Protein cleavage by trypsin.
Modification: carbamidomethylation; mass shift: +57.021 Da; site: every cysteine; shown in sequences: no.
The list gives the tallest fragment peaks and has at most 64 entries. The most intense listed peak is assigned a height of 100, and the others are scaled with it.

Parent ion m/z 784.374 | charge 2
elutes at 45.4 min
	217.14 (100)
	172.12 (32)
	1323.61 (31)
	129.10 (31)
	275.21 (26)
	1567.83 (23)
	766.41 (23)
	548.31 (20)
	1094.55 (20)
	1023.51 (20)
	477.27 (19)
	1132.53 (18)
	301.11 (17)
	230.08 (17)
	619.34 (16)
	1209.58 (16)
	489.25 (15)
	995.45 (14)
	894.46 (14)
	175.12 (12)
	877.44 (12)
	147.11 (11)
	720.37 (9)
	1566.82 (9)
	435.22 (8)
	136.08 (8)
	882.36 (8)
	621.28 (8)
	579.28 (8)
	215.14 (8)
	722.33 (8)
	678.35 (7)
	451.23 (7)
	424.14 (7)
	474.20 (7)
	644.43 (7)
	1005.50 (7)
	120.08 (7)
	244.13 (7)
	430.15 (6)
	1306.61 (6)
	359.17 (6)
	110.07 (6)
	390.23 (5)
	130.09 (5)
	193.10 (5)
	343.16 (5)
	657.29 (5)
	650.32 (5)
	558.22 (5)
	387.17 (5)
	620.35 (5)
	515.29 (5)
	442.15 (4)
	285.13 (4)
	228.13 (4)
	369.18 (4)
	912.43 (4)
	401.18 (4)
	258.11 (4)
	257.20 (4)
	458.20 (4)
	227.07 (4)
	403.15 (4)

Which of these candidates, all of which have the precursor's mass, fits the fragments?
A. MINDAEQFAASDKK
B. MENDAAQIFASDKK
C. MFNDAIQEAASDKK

MINDAEQFAASDKK, candidate A. Match counts for b and y ions: 14 for A, 5 for B and 6 for C.

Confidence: 99%
Peak assignments: 217.14 a2 | 1323.61 y12 | 129.10 y1-18 | 275.21 y2 | 766.41 y7 | 548.31 y5 | 1094.55 y10 | 1023.51 y9 | 477.27 y4 | 301.11 int NDA | 230.08 int ND | 619.34 y6 | 1209.58 y11 | 894.46 y8 | 877.44 y8-17 | 147.11 y1 | 474.20 b4 | 1005.50 y9-18 | 120.08 imm(F) | 244.13 int DK | 430.15 int NDAE | 359.17 b3 | 390.23 y3 | 130.09 y1-17 | 343.16 int IND | 228.13 int IN | 258.11 int EQ | 257.20 y2-18